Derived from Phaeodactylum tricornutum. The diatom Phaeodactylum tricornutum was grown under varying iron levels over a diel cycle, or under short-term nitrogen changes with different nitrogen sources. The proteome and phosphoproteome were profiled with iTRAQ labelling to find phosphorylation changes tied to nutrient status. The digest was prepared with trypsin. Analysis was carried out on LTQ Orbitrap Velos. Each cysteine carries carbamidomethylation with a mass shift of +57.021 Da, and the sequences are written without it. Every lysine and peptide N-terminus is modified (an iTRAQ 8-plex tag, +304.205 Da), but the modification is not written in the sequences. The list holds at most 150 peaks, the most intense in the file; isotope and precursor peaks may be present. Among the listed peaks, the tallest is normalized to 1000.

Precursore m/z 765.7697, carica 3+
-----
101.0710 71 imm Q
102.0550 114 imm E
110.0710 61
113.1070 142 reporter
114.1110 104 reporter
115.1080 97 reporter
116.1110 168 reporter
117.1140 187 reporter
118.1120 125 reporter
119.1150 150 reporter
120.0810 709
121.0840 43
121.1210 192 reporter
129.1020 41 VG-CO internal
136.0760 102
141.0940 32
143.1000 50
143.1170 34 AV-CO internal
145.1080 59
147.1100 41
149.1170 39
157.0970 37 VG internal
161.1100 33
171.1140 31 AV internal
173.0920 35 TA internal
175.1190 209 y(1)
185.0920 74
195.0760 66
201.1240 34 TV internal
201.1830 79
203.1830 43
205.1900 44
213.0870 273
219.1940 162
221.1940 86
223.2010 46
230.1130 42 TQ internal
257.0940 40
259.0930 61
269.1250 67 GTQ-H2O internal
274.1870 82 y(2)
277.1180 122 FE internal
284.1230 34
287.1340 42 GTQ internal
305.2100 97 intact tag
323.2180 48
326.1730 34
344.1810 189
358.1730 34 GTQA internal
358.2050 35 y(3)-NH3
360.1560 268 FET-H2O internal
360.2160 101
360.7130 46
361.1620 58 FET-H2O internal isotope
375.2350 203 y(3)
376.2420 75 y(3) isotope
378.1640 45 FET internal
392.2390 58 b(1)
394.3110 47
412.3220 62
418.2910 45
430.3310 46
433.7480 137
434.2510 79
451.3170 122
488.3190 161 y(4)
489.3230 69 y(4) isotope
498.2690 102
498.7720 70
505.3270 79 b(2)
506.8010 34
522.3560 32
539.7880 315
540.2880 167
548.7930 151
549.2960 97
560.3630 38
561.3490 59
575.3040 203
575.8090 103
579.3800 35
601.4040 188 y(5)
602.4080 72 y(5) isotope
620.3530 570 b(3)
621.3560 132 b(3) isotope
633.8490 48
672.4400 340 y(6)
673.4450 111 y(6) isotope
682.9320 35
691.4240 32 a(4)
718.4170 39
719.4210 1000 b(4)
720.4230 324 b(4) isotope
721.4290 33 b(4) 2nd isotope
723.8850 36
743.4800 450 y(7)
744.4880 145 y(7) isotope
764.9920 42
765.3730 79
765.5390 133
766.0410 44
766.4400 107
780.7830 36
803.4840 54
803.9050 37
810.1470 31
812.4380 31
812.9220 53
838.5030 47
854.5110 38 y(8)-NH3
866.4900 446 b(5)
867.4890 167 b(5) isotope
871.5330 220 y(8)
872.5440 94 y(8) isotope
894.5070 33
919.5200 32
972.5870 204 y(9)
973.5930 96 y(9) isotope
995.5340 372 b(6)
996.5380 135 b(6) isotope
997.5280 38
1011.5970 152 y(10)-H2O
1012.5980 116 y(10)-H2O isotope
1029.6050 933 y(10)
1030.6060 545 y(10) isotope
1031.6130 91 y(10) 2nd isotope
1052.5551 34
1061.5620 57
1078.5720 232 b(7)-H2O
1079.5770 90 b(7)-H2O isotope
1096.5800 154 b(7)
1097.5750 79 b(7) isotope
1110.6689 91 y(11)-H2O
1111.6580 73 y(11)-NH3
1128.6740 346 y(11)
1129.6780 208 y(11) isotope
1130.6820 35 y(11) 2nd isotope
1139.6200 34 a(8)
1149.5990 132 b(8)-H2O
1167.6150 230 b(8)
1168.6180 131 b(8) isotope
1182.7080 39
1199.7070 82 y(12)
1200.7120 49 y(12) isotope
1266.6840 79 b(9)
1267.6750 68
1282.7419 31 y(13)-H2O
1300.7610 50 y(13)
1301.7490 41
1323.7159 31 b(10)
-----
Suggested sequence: SLDVFETAVGTQAALLTVR (prob. 99%)
Modifications: only the fixed ones; Molecular formula: C95[13C]7H171N26[15N]O32; Monoisotopic mass: 2294.2789 Da; Precursor error: +3.7 ppm; Matched intensity: 69%; Source protein: Tail specific protease domain-containing protein (PTTT1_LOCUS8764, A0A8J9TFP2); Residues: 542-560; Taxon: Phaeodactylum tricornutum; Neutral mass: 2294.287 Da; Order not shown by the fragments: none